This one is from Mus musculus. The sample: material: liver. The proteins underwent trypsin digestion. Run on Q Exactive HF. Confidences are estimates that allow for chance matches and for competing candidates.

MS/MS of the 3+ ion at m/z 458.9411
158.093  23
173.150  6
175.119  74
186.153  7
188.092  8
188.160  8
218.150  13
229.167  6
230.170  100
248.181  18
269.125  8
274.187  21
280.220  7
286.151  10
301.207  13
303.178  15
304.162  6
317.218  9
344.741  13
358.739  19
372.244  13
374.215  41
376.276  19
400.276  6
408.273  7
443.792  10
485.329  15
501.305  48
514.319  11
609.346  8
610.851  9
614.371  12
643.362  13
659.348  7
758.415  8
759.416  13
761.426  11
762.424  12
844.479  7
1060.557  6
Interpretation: [+229.1629]-K[+229.1629]EVADAQR
Confidence in the match: 99%
Modifications: a TMT 6/10/11-plex tag on the N-terminus and a TMT 6/10/11-plex tag on K1
Formula: C53[13C]8H105N15[15N]2O18
Calculated monoisotopic mass: 1373.8033 Da
Error: -1.3 ppm
Backbone bonds with an ion: 6 of 7
Source protein: Cingulin (Cgn, P59242)
Residues: 873-880
Measured neutral mass: 1373.801 Da
Order not shown by the fragments: K1-E2
Interpreted peaks: [(175.119, "y_1"), (303.178, "y_2"), (374.215, "y_3"), (659.348, "y_6"), (358.739, "b_2 2+"), (408.273, "b_3 2+"), (443.792, "b_4 2+"), (501.305, "b_5 2+"), (158.093, "y_1-NH3"), (286.151, "y_2-NH3"), (230.170, "tag ion")]